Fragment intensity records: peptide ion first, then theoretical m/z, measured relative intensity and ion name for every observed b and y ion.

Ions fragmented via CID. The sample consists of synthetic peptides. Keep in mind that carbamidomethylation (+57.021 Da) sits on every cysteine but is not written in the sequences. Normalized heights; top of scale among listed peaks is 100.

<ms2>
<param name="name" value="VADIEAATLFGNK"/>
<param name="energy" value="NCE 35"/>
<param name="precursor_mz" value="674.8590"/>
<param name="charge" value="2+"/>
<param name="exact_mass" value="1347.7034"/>
<mz_array>261.156 286.140 318.177 340.192 375.711 399.224 411.229 465.246 475.751 528.266 532.293 578.330 589.806 599.304 625.325 679.377 750.414 771.388 821.452 884.472 950.494 1031.541 1063.578 1088.562 1178.605 1202.605 1249.642</mz_array>
<intensity_array>5 25 33 1 1 17 2 74 1 35 2 34 5 42 7 58 69 18 82 32 100 35 14 8 29 10 3</intensity_array>
<ion>"y2" "b3" "y3" "y6++" "y7++" "b4" "y8++" "y4" "y9++" "b5" "y10++" "y5" "y11++" "b6" "y12++" "y6" "y7" "b8" "y8" "b9" "y9" "b10" "y10" "b11" "y11" "b12" "y12"</ion>
</ms2>

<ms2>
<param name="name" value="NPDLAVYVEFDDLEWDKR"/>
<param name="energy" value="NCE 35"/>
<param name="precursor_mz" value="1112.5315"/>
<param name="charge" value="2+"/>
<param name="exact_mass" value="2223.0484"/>
<mz_array>327.130 418.241 440.214 511.251 604.320 610.320 612.288 676.810 726.344 733.363 773.383 807.875 846.447 857.410 872.451 892.928 961.474 1001.494 1025.476 1055.510 1076.501 1148.562 1223.569 1263.589 1352.612 1378.616 1451.680 1491.700 1614.743 1620.743 1713.812 1784.849 1806.822 1897.933 1921.849</mz_array>
<intensity_array>1 3 8 17 14 21 1 1 2 10 18 5 50 8 18 6 50 16 2 21 27 7 52 11 74 13 63 4 100 5 30 17 2 4 8</intensity_array>
<ion>"b3" "y3" "b4" "b5" "y4" "b6" "y9++" "y10++" "y11++" "y5" "b7" "y12++" "y6" "y13++" "b8" "y14++" "y7" "b9" "b17++" "y17++" "y8" "b10" "y9" "b11" "y10" "b12" "y11" "b13" "y12" "b14" "y13" "y14" "b15" "y15" "b16"</ion>
</ms2>

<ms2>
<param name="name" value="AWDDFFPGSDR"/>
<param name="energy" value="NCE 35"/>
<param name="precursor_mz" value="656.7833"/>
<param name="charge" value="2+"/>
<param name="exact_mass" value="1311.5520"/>
<mz_array>258.124 290.146 373.151 377.178 413.198 434.199 488.178 528.225 531.252 621.265 635.246 678.321 782.314 825.389 879.367 936.389 940.416 1023.421 1055.443 1138.448 1241.522</mz_array>
<intensity_array>11 1 5 2 1 5 6 1 100 4 23 44 46 13 2 1 12 1 32 1 1</intensity_array>
<ion>"b2" "y2" "b3" "y3" "y7++" "y4" "b4" "y9++" "y5" "y10++" "b5" "y6" "b6" "y7" "b7" "b8" "y8" "b9" "y9" "b10" "y10"</ion>
</ms2>

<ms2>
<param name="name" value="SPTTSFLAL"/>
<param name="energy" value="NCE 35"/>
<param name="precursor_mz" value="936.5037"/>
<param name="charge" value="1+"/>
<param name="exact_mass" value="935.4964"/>
<mz_array>286.140 316.223 387.187 463.292 474.219 550.324 621.288 651.371 734.372 752.419 805.409 849.472</mz_array>
<intensity_array>1 1 4 2 6 6 22 3 69 8 100 1</intensity_array>
<ion>"b3" "y3" "b4" "y4" "b5" "y5" "b6" "y6" "b7" "y7" "b8" "y8"</ion>
</ms2>

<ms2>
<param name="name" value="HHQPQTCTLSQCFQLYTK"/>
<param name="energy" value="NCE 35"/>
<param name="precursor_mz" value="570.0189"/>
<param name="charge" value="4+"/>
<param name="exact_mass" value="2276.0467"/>
<mz_array>167.417 202.095 206.116 248.160 262.658 275.125 297.129 314.651 326.687 365.175 368.507 397.517 400.221 403.184 411.224 440.203 445.190 480.236 493.547 495.714 500.236 524.308 542.570 544.266 552.256 585.256 587.782 595.772 622.951 628.295 644.324 652.366 659.802 677.305 694.848 714.003 739.817 774.863 799.435 813.351 825.387 877.380 889.373 889.416 933.922 937.942 959.466 990.421 1001.972 1070.501 1087.524 1174.556</mz_array>
<intensity_array>1 1 1 17 3 2 1 3 6 2 26 24 20 5 28 26 4 35 90 34 4 36 100 37 95 13 34 29 40 2 1 44 39 21 23 1 52 2 55 11 3 21 1 1 22 1 35 1 1 1 5 2</intensity_array>
<ion>"b4+++" "b3++" "y3++" "y2" "y4++" "b2" "b7+++" "b5++" "y5++" "b6++" "b9+++" "b10+++" "y6++" "b3" "y3" "b11+++" "b7++" "y7++" "b12+++" "b8++" "b4" "y4" "b13+++" "y8++" "b9++" "b14+++" "y9++" "b10++" "b15+++" "b5" "y10++" "y5" "b11++" "b16+++" "y11++" "y17+++" "b12++" "y12++" "y6" "b13++" "y13++" "b14++" "b7" "y14++" "b15++" "y15++" "y7" "b8" "y16++" "y17++" "y8" "y9"</ion>
</ms2>

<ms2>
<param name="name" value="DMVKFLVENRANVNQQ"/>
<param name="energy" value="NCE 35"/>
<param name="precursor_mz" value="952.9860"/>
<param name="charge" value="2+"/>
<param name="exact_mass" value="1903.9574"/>
<mz_array>275.135 346.143 389.178 472.239 474.238 488.246 586.294 602.289 621.307 652.345 673.326 709.366 716.371 734.391 758.901 780.418 815.922 829.427 833.459 879.951 895.473 943.470 962.502 1072.513 1076.544 1171.581 1232.646 1284.666 1303.683 1417.726 1431.734 1516.794 1559.829 1630.837 1658.897 1758.896</mz_array>
<intensity_array>1 4 10 1 3 13 2 5 13 1 5 5 3 14 6 21 11 15 16 100 42 23 4 42 4 36 13 28 20 17 26 36 3 9 1 1</intensity_array>
<ion>"y2" "b3" "y3" "y8++" "b4" "y4" "y10++" "y5" "b5" "b11++" "y6" "b12++" "y12++" "b6" "b13++" "y13++" "b14++" "y7" "b7" "b15++" "y15++" "y8" "b8" "y9" "b9" "y10" "b10" "y11" "b11" "b12" "y12" "b13" "y13" "b14" "y14" "b15"</ion>
</ms2>

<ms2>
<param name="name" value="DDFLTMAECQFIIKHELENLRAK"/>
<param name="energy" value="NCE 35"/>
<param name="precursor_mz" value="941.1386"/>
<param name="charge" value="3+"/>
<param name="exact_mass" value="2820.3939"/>
<mz_array>301.193 374.251 378.130 422.256 487.335 491.214 555.307 592.261 601.378 619.354 675.896 723.302 730.421 732.438 794.339 805.972 843.505 870.002 923.382 925.434 950.017 972.547 989.956 1014.538 1046.498 1050.057 1083.412 1109.606 1111.019 1115.577 1166.101 1168.040 1211.471 1222.643 1237.701 1296.177 1302.633 1338.151 1350.785 1353.691 1358.539 1463.869 1471.623 1584.707 1610.938 1712.802 1738.996 1899.027</mz_array>
<intensity_array>1 1 8 1 1 3 5 6 3 4 5 2 3 3 2 4 6 4 4 1 12 4 4 37 1 74 1 7 5 63 100 14 1 19 3 2 1 1 1 1 1 1 1 1 1 1 1 1</intensity_array>
<ion>"y5++" "y3" "b3" "y7++" "y4" "b4" "y9++" "b5" "y5" "y10++" "y11++" "b6" "y6" "y12++" "b7" "y13++" "y7" "y14++" "b8" "b15++" "y15++" "y8" "b16++" "y16++" "b17++" "y17++" "b9" "y9" "b18++" "y18++" "y19++" "b19++" "b10" "y20++" "y10" "y21++" "b21++" "b22++" "y11" "y22++" "b11" "y12" "b12" "b13" "y13" "b14" "y14" "y15"</ion>
</ms2>

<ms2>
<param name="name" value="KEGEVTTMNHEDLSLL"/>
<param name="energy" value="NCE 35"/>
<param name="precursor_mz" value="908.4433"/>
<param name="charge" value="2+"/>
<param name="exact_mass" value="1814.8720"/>
<mz_array>258.145 315.166 332.218 444.209 445.302 470.740 536.261 543.277 560.329 564.261 628.782 637.308 644.325 686.296 689.372 742.838 745.373 751.364 779.875 786.354 826.430 842.896 844.396 876.413 940.473 990.456 1071.514 1127.515 1172.562 1256.558 1273.609 1371.584 1372.678 1484.669 1501.720 1558.742 1571.701 1684.785 1687.784</mz_array>
<intensity_array>1 1 1 2 2 1 1 5 1 2 4 1 6 26 2 37 4 1 1 47 11 100 9 10 8 6 4 7 7 7 9 7 6 3 1 3 1 1 2</intensity_array>
<ion>"b2" "b3" "y3" "b4" "y4" "y8++" "y9++" "b5" "y5" "b10++" "b11++" "y11++" "b6" "b12++" "y6" "b13++" "b7" "y13++" "y14++" "b14++" "y7" "b15++" "y15++" "b8" "y8" "b9" "y9" "b10" "y10" "b11" "y11" "b12" "y12" "b13" "y13" "y14" "b14" "b15" "y15"</ion>
</ms2>

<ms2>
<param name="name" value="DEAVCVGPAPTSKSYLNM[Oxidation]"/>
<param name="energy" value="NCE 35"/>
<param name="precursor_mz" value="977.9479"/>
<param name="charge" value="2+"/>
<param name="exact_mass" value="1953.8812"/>
<mz_array>280.096 316.114 393.180 415.182 556.244 564.274 575.213 612.800 641.311 643.276 674.281 690.845 700.330 731.303 770.860 771.371 781.861 820.395 828.356 838.403 855.913 858.403 895.425 899.393 920.434 959.450 996.445 1056.503 1097.493 1127.540 1184.525 1224.593 1281.614 1312.620 1380.683 1399.652 1540.713 1562.716 1639.782 1675.800 1710.819 1789.843</mz_array>
<intensity_array>5 8 11 7 7 1 10 2 4 5 21 3 2 16 40 40 6 16 1 16 18 14 43 35 10 4 1 63 8 2 3 47 100 6 16 10 15 26 1 38 1 2</intensity_array>
<ion>"y2" "b3" "y3" "b4" "y4" "y10++" "b5" "y11++" "y12++" "y5" "b6" "y13++" "b14++" "b7" "y14++" "y6" "b15++" "y15++" "b8" "b16++" "y16++" "y7" "b17++" "b9" "y17++" "y8" "b10" "y9" "b11" "y10" "b12" "y11" "y12" "b13" "y13" "b14" "y14" "b15" "y15" "b16" "y16" "b17"</ion>
</ms2>

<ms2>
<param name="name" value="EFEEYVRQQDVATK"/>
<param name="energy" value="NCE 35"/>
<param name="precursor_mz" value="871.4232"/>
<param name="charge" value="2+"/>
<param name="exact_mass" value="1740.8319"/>
<mz_array>248.160 277.118 319.198 395.209 406.161 418.266 522.793 533.293 535.203 541.251 604.325 605.280 661.352 662.794 668.846 698.267 712.328 733.368 747.847 789.410 797.335 798.370 806.902 945.511 953.436 1044.580 1081.495 1207.643 1209.553 1324.580 1336.686 1423.649 1465.728 1494.686 1595.734 1612.797</mz_array>
<intensity_array>2 1 14 1 4 55 1 9 1 1 8 1 4 5 11 11 6 7 2 7 5 7 27 19 14 14 7 9 13 100 3 32 2 31 13 1</intensity_array>
<ion>"y2" "b2" "y3" "y7++" "b3" "y4" "y9++" "y5" "b4" "b8++" "y10++" "b9++" "y6" "b10++" "y11++" "b5" "b11++" "y12++" "b12++" "y7" "b6" "b13++" "y13++" "y8" "b7" "y9" "b8" "y10" "b9" "b10" "y11" "b11" "y12" "b12" "b13" "y13"</ion>
</ms2>

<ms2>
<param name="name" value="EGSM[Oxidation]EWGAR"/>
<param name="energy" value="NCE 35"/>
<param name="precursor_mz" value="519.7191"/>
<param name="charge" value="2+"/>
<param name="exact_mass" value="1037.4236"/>
<mz_array>175.119 187.071 246.156 274.103 303.178 383.171 421.139 426.687 455.198 489.257 550.181 618.299 736.261 765.335 793.282 852.367 864.319 909.388</mz_array>
<intensity_array>14 1 15 1 100 7 2 21 5 63 4 29 3 5 1 1 2 1</intensity_array>
<ion>"y1" "b2" "y2" "b3" "y3" "y6++" "b4" "y7++" "y8++" "y4" "b5" "y5" "b6" "y6" "b7" "y7" "b8" "y8"</ion>
</ms2>

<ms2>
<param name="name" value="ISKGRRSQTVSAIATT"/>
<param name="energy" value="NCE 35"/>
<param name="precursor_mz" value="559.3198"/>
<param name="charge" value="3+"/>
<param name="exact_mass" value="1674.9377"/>
<mz_array>193.624 221.113 292.150 386.240 393.241 405.234 457.270 476.271 507.794 542.341 563.304 600.844 636.363 645.860 662.372 674.371 692.905 728.423 738.418 763.420 778.947 781.934 785.474 891.478 1014.580</mz_array>
<intensity_array>1 6 1 1 1 1 1 1 1 1 1 1 7 1 1 1 59 100 1 1 88 1 1 1 1</intensity_array>
<ion>"b4++" "y2" "y3" "b4" "b7++" "y4" "b8++" "y5" "b9++" "b5" "y6" "b11++" "b12++" "y12++" "y7" "y13++" "b13++" "b14++" "y14++" "y8" "b15++" "y15++" "b7" "y9" "b9"</ion>
</ms2>